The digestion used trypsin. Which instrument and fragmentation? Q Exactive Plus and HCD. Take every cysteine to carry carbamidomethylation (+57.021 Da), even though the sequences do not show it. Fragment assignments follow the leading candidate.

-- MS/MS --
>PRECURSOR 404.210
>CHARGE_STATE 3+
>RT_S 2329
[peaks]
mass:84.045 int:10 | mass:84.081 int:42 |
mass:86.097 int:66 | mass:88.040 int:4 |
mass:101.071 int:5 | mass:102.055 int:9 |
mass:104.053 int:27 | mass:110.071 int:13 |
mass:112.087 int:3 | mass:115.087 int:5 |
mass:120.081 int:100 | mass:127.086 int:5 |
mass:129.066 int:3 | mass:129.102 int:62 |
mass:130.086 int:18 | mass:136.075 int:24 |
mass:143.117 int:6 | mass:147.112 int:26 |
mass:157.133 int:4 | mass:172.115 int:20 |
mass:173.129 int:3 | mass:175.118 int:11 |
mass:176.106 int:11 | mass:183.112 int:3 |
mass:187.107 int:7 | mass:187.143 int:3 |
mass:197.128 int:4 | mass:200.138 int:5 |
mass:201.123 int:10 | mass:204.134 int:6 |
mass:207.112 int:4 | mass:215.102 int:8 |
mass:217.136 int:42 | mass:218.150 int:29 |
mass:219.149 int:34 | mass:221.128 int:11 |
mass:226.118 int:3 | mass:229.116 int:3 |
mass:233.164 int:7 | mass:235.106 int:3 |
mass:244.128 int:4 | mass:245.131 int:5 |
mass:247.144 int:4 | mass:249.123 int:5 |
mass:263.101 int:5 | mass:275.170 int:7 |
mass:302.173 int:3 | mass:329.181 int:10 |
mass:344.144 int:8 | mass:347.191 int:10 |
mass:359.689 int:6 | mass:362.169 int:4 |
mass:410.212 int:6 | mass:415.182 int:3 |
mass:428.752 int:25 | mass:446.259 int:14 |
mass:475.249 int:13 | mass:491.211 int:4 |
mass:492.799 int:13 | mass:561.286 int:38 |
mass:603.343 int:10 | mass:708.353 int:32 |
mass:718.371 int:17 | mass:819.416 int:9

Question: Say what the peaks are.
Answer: 120.08: imm F | 86.10: imm L/I | 129.10: y1-H2O | 217.14: a2 | 84.08: imm K-NH3 | 104.05: imm M | 147.11: y1 | 130.09: y1-NH3 | 718.37: y7 | 475.25: y5 | 221.13: internal-FT-CO | 84.05: imm E-H2O | 329.18: internal-KAE | 603.34: y6 | 819.42: y8 | 102.06: imm E | 187.11: y2-NH3 | 275.17: y3 | 359.69: y7 2+ | 204.13: y2 | 410.21: y8 2+ | 101.07: internal-AG-CO | 249.12: internal-FT | 200.14: internal-KA | 245.13: b2 | 88.04: imm D | 244.13: internal-DK | 129.07: internal-AG | 302.17: y6 2+

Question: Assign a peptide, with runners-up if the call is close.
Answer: MIFTDKAEAGK
Confidence in the match: 0.99
Other possibilities: none found

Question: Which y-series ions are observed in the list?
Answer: y1, y2, y3, y5, y6, y7 and y8.

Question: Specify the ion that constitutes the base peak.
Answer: The peak at m/z 120.081 is assigned to imm F, which represents the immonium ion of phenylalanine.

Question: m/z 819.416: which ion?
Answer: The ion y8 gives the peak at m/z 819.416; it corresponds to the last 8 residues (TDKAEAGK), charge 1+.